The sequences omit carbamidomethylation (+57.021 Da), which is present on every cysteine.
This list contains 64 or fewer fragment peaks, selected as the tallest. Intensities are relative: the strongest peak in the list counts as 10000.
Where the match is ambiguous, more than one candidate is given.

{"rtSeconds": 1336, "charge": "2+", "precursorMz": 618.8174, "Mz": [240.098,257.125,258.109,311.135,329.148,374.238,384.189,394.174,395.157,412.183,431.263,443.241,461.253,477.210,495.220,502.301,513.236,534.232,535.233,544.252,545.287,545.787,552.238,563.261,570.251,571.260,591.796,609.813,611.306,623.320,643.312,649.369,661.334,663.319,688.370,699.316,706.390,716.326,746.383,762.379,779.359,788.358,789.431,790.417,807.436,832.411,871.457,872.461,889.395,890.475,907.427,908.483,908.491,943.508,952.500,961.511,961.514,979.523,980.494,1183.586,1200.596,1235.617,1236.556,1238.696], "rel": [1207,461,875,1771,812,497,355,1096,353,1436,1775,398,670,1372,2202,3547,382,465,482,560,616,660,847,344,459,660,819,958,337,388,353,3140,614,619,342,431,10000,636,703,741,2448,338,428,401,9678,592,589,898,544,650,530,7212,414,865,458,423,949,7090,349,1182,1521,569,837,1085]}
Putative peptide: EQATTGFAGQVK
Estimated confidence: 0.99
Modifications: none
Elemental formula: C53H85N15O19
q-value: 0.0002
Measured neutral mass: 1235.620 Da
Order not shown by the fragments: E1-Q2, Q10-K12
Assignments:
  706.390 y7
  807.436 y8
  908.483 y9
  979.523 y10
  502.301 y5
  649.369 y6
  431.263 y4
  311.135 b3-H2O
  412.183 b4-H2O
  240.098 b2-H2O
  609.813 p-H2O++
  258.109 b2
  329.148 b3
  545.787 y11-NH3++
  890.475 y9-H2O
  545.287 y11-H2O++
  374.238 y3
  257.125 AGQ internal
  570.251 b6-H2O
  789.431 y8-H2O
  961.511 y10-H2O
  790.417 y8-NH3
  513.236 b5-H2O
  788.358 b8-H2O

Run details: The sample is from Adineta vaga. Sample conditions: material: whole animal soluble protein extract. enzyme=trypsin. The instrument in this experiment was timsTOF Pro.